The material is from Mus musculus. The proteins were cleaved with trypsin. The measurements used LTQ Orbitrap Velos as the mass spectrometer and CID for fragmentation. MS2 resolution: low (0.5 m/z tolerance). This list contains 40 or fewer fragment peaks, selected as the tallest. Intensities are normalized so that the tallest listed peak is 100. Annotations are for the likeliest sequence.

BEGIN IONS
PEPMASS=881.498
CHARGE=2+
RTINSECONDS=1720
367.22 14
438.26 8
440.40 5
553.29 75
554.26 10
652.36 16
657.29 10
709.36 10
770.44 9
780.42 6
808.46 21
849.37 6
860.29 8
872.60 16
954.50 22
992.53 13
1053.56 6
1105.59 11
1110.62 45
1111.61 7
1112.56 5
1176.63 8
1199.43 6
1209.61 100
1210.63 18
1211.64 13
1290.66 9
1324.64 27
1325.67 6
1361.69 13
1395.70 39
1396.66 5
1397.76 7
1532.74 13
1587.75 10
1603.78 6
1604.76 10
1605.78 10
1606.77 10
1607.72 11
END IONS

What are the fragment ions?
657.29 is y6, 770.44 is y7, 954.50 is y9, 1053.56 is y10, 1110.62 is y11, 1209.61 is y12, 1324.64 is y13, 1395.70 is y14, 367.22 is b1, 438.26 is b2, 553.29 is b3, 652.36 is b4, 709.36 is b5, 808.46 is b6, 440.40 is b7++, 992.53 is b8, 1105.59 is b9, 1176.63 is b10, 1290.66 is b11, 1361.69 is b12, 1587.75 is b14, 780.42 is a6, 872.60 is parent-H2O++, 554.26 is b3 isotope, 1111.61 is y11 isotope, 1210.63 is y12 isotope, 1325.67 is y13 isotope, 1396.66 is y14 isotope

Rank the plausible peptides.
[TMT6plex]-HADVGVALLANAPER [confident, 99%]

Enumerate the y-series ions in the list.
y6, y7, y9, y10, y11, y12, y13 and y14.